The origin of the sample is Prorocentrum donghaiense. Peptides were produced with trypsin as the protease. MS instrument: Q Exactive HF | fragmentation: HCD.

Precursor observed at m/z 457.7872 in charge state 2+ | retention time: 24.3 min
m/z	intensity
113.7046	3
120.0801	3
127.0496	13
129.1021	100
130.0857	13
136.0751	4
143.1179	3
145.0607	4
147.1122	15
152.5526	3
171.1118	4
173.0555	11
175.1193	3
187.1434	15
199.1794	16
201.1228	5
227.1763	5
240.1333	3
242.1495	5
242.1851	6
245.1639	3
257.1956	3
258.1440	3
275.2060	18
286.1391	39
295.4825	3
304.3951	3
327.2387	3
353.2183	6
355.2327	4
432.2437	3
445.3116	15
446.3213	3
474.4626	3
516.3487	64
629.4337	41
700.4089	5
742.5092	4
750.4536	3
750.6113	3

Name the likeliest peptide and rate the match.
* GDLIAGLKK (confidence 0.99)

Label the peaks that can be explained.
- y1-18, 129.1021
- y1-17, 130.0857
- int(GL-28), 143.1179
- a2, 145.0607
- y1, 147.1122
- int(GL), 171.1118
- b2, 173.0555
- int(LI-28), 199.1794
- int(LI), 227.1763
- int(IAG), 242.1495
- int(LK), 242.1851
- y2-18, 257.1956
- a3, 258.1440
- y2, 275.2060
- b3, 286.1391
- int(LIAG), 355.2327
- y4, 445.3116
- y5, 516.3487
- y6, 629.4337
- y7, 742.5092
- b8-18, 750.4536

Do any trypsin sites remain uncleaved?
Cleavage was missed after K8, for a total of 1.

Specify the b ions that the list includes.
b2 and b3.

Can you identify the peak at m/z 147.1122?
The m/z 147.1122 peak is y1, meaning the last residue (K), charge 1+.

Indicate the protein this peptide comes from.
CCHC-type domain-containing protein (PCOR1329_LOCUS38709, A0ABN9TGF5, Prorocentrum cordatum), residues 1369 to 1377 (other genes whose proteins hold it: 4).